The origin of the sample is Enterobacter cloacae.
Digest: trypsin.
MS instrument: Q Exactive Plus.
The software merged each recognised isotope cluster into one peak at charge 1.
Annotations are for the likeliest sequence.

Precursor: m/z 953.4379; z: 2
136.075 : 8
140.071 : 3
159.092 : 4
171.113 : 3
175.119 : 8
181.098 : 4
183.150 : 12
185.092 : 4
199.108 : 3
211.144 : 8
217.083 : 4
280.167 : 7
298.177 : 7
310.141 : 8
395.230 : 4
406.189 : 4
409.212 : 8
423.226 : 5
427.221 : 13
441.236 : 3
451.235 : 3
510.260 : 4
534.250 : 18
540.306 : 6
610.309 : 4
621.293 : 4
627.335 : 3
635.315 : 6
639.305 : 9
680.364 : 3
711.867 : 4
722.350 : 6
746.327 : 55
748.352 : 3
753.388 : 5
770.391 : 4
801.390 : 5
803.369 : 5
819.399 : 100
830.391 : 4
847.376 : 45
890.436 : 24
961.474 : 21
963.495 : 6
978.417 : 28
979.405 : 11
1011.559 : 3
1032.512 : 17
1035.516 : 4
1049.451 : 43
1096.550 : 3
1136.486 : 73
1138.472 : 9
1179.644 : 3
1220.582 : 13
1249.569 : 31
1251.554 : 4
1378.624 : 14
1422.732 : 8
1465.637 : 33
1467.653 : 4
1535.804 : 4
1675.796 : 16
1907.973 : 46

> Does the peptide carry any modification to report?
Yes, the following: carbamidomethylation on C16.

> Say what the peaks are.
175.12 (y1 +R), 406.19 (y3 +AC(cam)), 534.25 (y4 +Q), 746.33 (y6 +PD), 847.38 (y7 +T), 978.42 (y8 +M), 1049.45 (y9 +A), 1136.49 (y10 +S), 1249.57 (y11 +L), 1378.62 (y12 +E), 1465.64 (y13 +S), 1675.80 (y15 +PL), 441.24 (b4), 770.39 (b7 +SEL), 310.14 (b3-H2O), 423.23 (b4-H2O), 510.26 (b5-H2O), 639.31 (b6-H2O), 171.11 (internal-TP-CO), 181.10 (internal-TP-H2O), 183.15 (internal-PL-CO), 199.11 (internal-TP), 211.14 (internal-PL), 217.08 (internal-SE), 280.17 (internal-PLS-H2O), 298.18 (internal-PLS), 427.22 (internal-PLSE), 540.31 (internal-PLSEL), 627.34 (internal-PLSELS), 979.41 (y8 iso1)

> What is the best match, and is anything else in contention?
ETPLSELSAMTPDQAC(cam)R
Estimated confidence: near certain, 99%
Not ruled out: none

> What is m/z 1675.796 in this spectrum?
The ion y15 gives the peak at m/z 1675.796; it corresponds to the last 15 residues (PLSELSAMTPDQACR), charge 1+.

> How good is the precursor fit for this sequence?
Calculated m/z: 953.4377; error: +0.2 ppm.

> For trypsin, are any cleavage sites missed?
None present.

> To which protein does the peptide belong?
1-deoxy-D-xylulose 5-phosphate reductoisomerase (ispC, A0AA42UBN0), residues 192 to 208 (shared; other genes: 2).